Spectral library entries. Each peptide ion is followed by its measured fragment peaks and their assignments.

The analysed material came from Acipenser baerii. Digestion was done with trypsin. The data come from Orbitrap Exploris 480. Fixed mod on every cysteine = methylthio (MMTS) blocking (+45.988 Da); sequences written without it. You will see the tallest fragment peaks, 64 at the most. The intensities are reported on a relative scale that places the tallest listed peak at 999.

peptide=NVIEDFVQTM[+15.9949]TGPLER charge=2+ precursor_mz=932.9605
186.124 999 "a(2)+"
214.119 982 "b(2)+"
1048.513 723 "y(9)+"
1227.630 580
984.513 523 "y(9)-CH4SO+"
1538.716 501 "y(13)+"
920.448 477 "y(8)+"
1128.568 468
1147.581 452 "y(10)+"
1474.720 410 "y(13)-CH4SO+"
1409.668 409 "y(12)+"
806.413 394
1153.549 346
327.203 337 "b(3)+"
1345.677 317 "y(12)-CH4SO+"
1784.838 310
1083.582 309 "y(10)-CH4SO+"
827.482 308
672.366 305 "y(6)+"
1054.482 296
726.427 282
1294.654 270 "y(11)+"
571.332 236
1013.537 236
856.456 230 "y(8)-CH4SO+"
1030.500 229 "y(9)-H2O+"
175.120 229 "y(1)+"
120.080 229 "imm(F)"
819.403 217 "y(7)+"
1340.724 216
358.162 194 "int(IED)"
1230.661 186
1776.696 178
718.346 176 "b(6)+"
1587.817 166
942.505 154
514.300 152 "y(4)+"
1458.634 148
1651.816 138 "y(14)+"
496.255 127
110.071 126
901.422 126
243.133 123 "int(IE)"
304.144 105
524.251 88
372.151 80
130.084 74
268.167 73 "int(GPL)"
355.124 72
380.147 71
306.146 71
101.071 70 "imm(Q)"
136.076 66
169.098 64
191.118 64
251.103 63
456.250 61 "b(4)+"
226.118 59
219.115 57
392.144 50 "int(EDF)"
127.087 46
340.044 46
261.156 43
223.107 40
Conf.: 0.99

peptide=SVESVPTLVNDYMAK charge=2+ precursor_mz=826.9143
1151.576 999 "y(10)+"
385.172 327 "b(4)-H2O+"
187.109 280 "b(2)+"
159.112 241 "a(2)+"
741.324 128 "y(6)+"
403.185 98 "b(4)+"
298.139 97 "b(3)-H2O+"
316.150 97 "b(3)+"
840.392 96 "y(7)+"
199.083 86
484.240 79 "b(5)-H2O+"
576.293 77 "y(10)++"
640.330 75 "int(PTLVND)"
1133.556 74 "y(10)-H2O+"
946.453 73
512.254 64 "y(4)+"
367.161 63
1054.520 57 "y(9)+"
456.247 53
466.230 51
803.394 46
627.279 39 "y(5)+"
411.260 37 "int(VPTL)"
312.189 36
1651.670 35
474.258 32
181.078 32
775.398 27
293.205 26
337.187 26
349.182 24
237.123 23
257.182 23
256.129 23
136.075 22 "imm(Y)"
294.181 22
213.149 22
241.153 22
1523.571 21
370.199 21
102.055 18 "imm(E)"
171.103 17
916.416 17
229.117 17 "int(VE)"
265.117 16
439.221 14
268.165 13
270.145 13
Conf.: 0.99

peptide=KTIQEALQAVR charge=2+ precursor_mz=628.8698
1128.638 999 "y(10)+"
914.506 975 "y(8)+"
1027.590 936 "y(9)+"
129.102 689
786.447 666 "y(7)+"
657.404 408 "y(6)+"
1238.719 213
897.481 177 "y(8)-NH3+"
586.373 174 "y(5)+"
1110.621 161 "y(10)-H2O+"
175.119 156 "y(1)+"
101.095 138
230.150 115 "b(2)+"
1138.623 114
212.139 113 "b(2)-H2O+"
473.284 107 "y(4)+"
187.144 88 "int(TI-CO)"
896.496 81 "y(8)-H2O+"
197.158 78
345.225 66 "y(3)+"
299.207 64
242.150 58 "int(IQ)"
343.228 54
281.196 52
307.212 50
195.112 47
325.221 47 "b(3)-H2O+"
768.435 44 "y(7)-H2O+"
784.456 39 "b(7)+"
185.128 38 "int(AL)"
600.335 38 "b(5)+"
151.086 36
454.266 32 "b(4)-NH3+"
409.246 31
215.138 29 "int(TI)"
274.187 29 "y(2)+"
1221.693 28
983.555 28 "b(9)+"
258.108 26 "int(QE)"
136.075 21
225.122 17
147.113 16
158.092 13 "y(1)-NH3+"
171.112 11 "int(AV)"
143.118 10 "int(AV-CO)"
Conf.: 0.99

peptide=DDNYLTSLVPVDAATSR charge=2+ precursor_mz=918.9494
816.422 999 "y(8)+"
1216.654 496 "y(12)+"
915.493 424 "y(9)+"
1115.607 347 "y(11)+"
1028.578 191 "y(10)+"
1329.739 189 "y(13)+"
508.171 183 "b(4)+"
345.104 179 "b(3)+"
505.274 175 "y(5)+"
1410.726 153
284.189 124
136.075 121 "imm(Y)"
543.317 105
1284.604 104
1313.674 93
480.172 92 "a(4)+"
314.172 86
213.150 77
129.089 68
904.420 66
1132.435 63
621.253 59 "b(5)+"
690.282 58
773.314 57
799.405 53
243.134 51
175.119 49 "y(1)+"
887.378 48
1302.649 47
185.164 47
1792.950 46
262.140 44
101.071 42
147.113 41
463.144 38
1817.774 38
791.323 38 "b(7)-H2O+"
454.284 37
355.228 37
722.300 37 "b(6)+"
593.255 35 "a(5)+"
1231.504 33
1061.396 33
251.151 32
1076.533 30
677.276 28
398.217 27
432.190 26
215.139 26 "int(LT)"
130.075 26
347.105 24
413.168 24
110.071 23
377.169 23
120.081 23
809.347 22
159.092 22
291.178 22
278.113 21 "int(NY)"
333.184 21
240.099 20
171.113 20
143.118 19
327.094 18 "b(3)-H2O+"
Conf.: 0.99

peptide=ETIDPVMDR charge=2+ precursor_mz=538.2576
617.308 999 "y(5)+"
732.334 202 "y(6)+"
175.119 129 "y(1)+"
213.087 104 "b(2)-H2O+"
421.186 102 "y(3)+"
169.148 95
520.268 93
203.103 92 "a(2)+"
311.206 83
845.418 82 "y(7)+"
185.092 81
140.071 76
231.097 69 "b(2)+"
197.145 58
229.118 45 "int(ID)"
187.144 39
195.076 36
424.292 34
265.226 31
326.171 31 "b(3)-H2O+"
301.069 30
219.135 30
600.283 30 "y(5)-NH3+"
158.082 29
395.193 27
290.146 27 "y(2)+"
417.035 26
283.061 25
201.123 23 "int(ID-CO)"
742.314 21
441.197 18 "b(4)-H2O+"
297.082 18
183.133 17
167.075 14
294.183 14
273.120 13 "y(2)-NH3+"
443.193 13 "int(DPVM)"
697.296 13
715.314 12 "y(6)-NH3+"
493.351 11
Conf.: 0.99